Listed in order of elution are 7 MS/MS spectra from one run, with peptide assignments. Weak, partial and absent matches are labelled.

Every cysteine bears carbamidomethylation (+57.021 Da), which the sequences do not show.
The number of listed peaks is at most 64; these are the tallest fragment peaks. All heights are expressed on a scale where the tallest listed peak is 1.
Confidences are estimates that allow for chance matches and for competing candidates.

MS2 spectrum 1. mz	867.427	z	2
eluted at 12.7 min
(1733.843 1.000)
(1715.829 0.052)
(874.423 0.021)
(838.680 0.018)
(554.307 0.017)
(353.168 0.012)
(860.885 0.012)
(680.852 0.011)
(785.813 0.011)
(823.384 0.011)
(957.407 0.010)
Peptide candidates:
1) KDNTTTTVFGDELHR (low)
Marked peaks: 554.307 y4 | 1733.843 precursor

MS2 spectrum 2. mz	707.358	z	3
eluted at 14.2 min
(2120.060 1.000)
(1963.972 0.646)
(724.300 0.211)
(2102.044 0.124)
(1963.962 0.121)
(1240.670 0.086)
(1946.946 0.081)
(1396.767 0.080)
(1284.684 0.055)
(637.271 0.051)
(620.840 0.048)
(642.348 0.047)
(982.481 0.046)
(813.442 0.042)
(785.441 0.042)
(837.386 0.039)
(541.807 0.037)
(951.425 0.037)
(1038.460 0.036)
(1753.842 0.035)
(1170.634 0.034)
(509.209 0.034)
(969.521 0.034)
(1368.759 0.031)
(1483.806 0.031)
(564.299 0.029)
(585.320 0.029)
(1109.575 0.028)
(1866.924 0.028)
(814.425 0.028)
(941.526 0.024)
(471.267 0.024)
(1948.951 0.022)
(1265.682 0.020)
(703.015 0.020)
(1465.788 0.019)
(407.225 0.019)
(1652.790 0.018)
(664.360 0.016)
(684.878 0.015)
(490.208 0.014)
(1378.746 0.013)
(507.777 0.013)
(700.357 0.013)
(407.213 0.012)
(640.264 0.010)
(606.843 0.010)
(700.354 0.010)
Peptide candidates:
1) GVPLTHHNLLSNISQCSSR (high)
Marked peaks: 509.209 y4 | 541.807 b10^2+ | 585.320 b11^2+ | 637.271 y5 | 642.348 b12^2+ | 700.354 internal PLTHHN | 724.300 y6 | 837.386 y7 | 941.526 a9 | 951.425 y8 | 969.521 b9 | 982.481 y17^2+ | 1038.460 y9 | 1265.682 b12-H2O | 1378.746 b13-H2O | 1396.767 b13 | 1465.788 b14-H2O | 1483.806 b14 | 1652.790 y14 | 1753.842 y15 | 1866.924 y16 | 1946.946 y17-NH3 | 1963.972 y17 | 2120.060 precursor

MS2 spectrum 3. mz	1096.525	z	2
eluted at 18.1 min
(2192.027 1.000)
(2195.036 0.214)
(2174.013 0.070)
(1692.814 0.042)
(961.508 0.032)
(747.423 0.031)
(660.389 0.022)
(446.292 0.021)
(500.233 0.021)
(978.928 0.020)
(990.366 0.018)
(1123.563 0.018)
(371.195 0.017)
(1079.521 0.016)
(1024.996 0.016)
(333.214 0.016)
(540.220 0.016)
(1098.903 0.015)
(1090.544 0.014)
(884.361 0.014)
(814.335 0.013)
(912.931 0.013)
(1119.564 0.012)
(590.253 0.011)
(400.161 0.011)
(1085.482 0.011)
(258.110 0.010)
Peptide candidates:
1) QLEEGPCSTGATDVSDVLSVK (fairly high)
Marked peaks: 333.214 y3 | 371.195 b3 | 446.292 y4 | 500.233 b4 | 540.220 b5-NH3 | 660.389 y6 | 747.423 y7 | 814.335 b7 | 884.361 b8-NH3 | 961.508 y9 | 1692.814 y17 | 2192.027 precursor

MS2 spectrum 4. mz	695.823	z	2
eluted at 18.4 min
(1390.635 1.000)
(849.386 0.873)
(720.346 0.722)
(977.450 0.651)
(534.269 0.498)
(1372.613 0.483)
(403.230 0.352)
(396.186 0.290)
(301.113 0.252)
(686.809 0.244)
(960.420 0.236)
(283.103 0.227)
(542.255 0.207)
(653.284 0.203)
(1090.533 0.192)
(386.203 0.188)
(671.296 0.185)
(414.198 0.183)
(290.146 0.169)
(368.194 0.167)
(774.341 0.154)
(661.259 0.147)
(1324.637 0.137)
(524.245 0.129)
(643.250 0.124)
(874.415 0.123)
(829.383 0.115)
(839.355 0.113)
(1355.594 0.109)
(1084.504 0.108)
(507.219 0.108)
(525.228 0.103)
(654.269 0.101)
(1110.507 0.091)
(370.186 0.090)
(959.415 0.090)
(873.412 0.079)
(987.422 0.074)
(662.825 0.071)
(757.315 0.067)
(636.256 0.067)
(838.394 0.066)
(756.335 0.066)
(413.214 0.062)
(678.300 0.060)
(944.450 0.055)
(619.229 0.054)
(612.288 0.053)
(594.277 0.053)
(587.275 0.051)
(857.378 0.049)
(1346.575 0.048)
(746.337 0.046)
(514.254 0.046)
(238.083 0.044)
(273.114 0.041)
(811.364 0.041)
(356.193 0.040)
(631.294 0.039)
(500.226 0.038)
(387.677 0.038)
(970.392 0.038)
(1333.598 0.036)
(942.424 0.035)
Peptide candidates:
1) EGNLQEWMIDR (high)
Marked peaks: 283.103 b3-H2O | 290.146 y2 | 301.113 b3 | 356.193 internal NLQ | 386.203 y3-NH3 | 396.186 b4-H2O | 403.230 y3 | 413.214 internal GNLQ | 414.198 b4 | 524.245 b5-H2O | 525.228 b5-NH3 | 534.269 y4 | 542.255 b5 | 594.277 y9-NH3^2+ | 631.294 y10^2+ | 653.284 b6-H2O | 654.269 b6-NH3 | 671.296 b6 | 686.809 precursor-H2O^2+ | 720.346 y5 | 829.383 a7 | 839.355 b7-H2O | 849.386 y6 | 857.378 b7 | 960.420 y7-NH3 | 970.392 b8-H2O | 977.450 y7 | 1090.533 y8 | 1390.635 precursor
Likely co-fragmented peptide: LCDANSIVASASYTTLTSGHHLMGDR, charge 4, m/z 695.07; its peaks: 661.259 b6 | 774.341 b7 | 873.412 b8 | 944.450 b9 | 1110.507 y10 | 1324.637 y12

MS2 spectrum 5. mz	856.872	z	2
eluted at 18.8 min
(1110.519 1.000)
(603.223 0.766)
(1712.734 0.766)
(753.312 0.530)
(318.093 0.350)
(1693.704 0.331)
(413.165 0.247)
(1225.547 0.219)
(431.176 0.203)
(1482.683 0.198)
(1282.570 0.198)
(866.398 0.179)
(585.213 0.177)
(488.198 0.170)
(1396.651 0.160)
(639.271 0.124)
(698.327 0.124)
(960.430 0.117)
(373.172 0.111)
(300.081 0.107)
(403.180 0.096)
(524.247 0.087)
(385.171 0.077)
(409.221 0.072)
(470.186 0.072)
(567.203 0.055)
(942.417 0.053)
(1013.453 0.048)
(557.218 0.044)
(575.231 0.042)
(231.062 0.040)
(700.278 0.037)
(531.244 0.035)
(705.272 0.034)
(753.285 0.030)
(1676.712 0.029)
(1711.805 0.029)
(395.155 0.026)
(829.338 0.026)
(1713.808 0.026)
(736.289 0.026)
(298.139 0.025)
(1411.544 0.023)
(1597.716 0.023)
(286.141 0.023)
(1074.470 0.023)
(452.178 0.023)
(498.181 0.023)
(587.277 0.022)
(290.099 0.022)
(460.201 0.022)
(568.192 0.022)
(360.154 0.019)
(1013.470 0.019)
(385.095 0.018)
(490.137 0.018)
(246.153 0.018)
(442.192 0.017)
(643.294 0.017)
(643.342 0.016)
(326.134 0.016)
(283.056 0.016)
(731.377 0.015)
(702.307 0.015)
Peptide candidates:
1) DDSLGDPFINDDYAR (high)
Marked peaks: 231.062 b2 | 246.153 y2 | 286.141 internal LGD | 290.099 a3 | 300.081 b3-H2O | 318.093 b3 | 360.154 internal DPF | 373.172 internal DSLG | 403.180 a4 | 409.221 y3 | 413.165 b4-H2O | 431.176 b4 | 460.201 a5 | 470.186 b5-H2O | 488.198 b5 | 524.247 y4 | 575.231 a6 | 585.213 b6-H2O | 587.277 internal PFIND | 603.223 b6 | 639.271 y5 | 698.327 y12^2+ | 700.278 b7 | 702.307 internal PFINDD | 736.289 y6-NH3 | 753.312 y6 | 829.338 b8-H2O | 866.398 y7 | 942.417 b9-H2O | 960.430 b9 | 1013.470 y8 | 1074.470 b10 | 1110.519 y9 | 1225.547 y10 | 1282.570 y11 | 1482.683 y13 | 1597.716 y14 | 1712.734 precursor

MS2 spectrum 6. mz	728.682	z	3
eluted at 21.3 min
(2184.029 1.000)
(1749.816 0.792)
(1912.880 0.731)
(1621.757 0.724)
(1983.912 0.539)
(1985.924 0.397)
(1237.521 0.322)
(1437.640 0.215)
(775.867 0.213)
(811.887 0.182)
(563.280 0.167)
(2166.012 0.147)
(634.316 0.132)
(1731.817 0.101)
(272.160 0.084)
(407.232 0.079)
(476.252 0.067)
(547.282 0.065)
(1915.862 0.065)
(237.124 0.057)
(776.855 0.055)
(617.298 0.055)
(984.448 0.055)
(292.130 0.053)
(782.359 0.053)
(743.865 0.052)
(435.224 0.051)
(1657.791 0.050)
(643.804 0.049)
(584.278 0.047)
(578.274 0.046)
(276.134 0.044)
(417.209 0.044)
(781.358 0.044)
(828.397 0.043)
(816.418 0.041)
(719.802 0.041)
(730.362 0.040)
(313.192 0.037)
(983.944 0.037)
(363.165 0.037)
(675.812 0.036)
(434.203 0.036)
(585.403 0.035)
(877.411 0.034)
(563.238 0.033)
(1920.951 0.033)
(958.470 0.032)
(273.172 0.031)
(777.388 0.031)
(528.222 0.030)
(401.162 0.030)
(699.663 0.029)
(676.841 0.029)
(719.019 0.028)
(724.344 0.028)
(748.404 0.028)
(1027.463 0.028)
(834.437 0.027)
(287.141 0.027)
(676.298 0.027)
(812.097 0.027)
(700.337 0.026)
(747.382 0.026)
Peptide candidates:
1) SLAYQALSIFGDHSDVM(ox)SAR (fairly high)
Marked peaks: 272.160 b3 | 292.130 internal YQ | 363.165 internal AYQ | 417.209 b4-H2O | 434.203 internal AYQA | 435.224 b4 | 476.252 internal LAYQ | 563.280 b5 | 617.298 b6-NH3 | 634.316 b6 | 643.804 y12-CH4SO^2+ | 675.812 y12^2+ | 676.298 y6-H2O | 743.865 y14-CH4SO^2+ | 775.867 y14^2+ | 781.358 y7 | 816.418 b8-H2O | 834.437 b8 | 983.944 y18-NH3^2+ | 984.448 y18-NH3^2+ iso1 | 1237.521 y11 | 1437.640 y13 | 1621.757 y15 | 1731.817 y16-H2O | 1749.816 y16 | 1912.880 y17 | 1983.912 y18 | 2184.029 precursor

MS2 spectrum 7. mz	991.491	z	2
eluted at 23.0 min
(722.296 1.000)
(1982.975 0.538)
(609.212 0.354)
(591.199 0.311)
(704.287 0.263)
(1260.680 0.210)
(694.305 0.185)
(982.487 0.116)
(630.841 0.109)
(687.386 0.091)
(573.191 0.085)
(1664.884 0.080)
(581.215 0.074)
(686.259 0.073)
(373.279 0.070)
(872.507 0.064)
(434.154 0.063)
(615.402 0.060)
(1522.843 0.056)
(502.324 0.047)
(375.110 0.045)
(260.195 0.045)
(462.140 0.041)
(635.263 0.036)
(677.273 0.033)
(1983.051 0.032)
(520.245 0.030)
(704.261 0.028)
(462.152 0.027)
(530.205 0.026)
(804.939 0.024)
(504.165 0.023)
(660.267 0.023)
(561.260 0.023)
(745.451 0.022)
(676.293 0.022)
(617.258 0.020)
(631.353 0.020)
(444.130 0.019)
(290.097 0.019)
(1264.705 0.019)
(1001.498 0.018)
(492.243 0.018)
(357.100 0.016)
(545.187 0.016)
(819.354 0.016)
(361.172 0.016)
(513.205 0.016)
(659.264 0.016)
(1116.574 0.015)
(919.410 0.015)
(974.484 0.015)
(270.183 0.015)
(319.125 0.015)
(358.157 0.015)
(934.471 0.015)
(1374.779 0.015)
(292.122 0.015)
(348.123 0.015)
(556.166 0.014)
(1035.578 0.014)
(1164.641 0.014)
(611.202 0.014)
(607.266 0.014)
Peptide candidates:
1) DDSGSFLPQYQELEIIK (high)
Marked peaks: 260.195 y2 | 290.097 a3 | 357.100 b4-H2O | 373.279 y3 | 375.110 b4 | 434.154 a5 | 444.130 b5-H2O | 462.152 b5 | 502.324 y4 | 581.215 a6 | 591.199 b6-H2O | 609.212 b6 | 615.402 y5 | 630.841 y10^2+ | 687.386 y11^2+ | 694.305 a7 | 704.287 b7-H2O | 722.296 b7 | 819.354 b8 | 872.507 y7 | 982.487 precursor-H2O^2+ | 1035.578 y8 | 1260.680 y10 | 1664.884 y14

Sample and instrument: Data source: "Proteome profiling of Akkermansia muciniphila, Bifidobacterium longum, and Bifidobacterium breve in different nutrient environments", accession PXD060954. Sample source (organism): Akkermansia muciniphila ATCC BAA-835. The digest was prepared with trypsin. For these measurements the instrument was timsTOF Pro.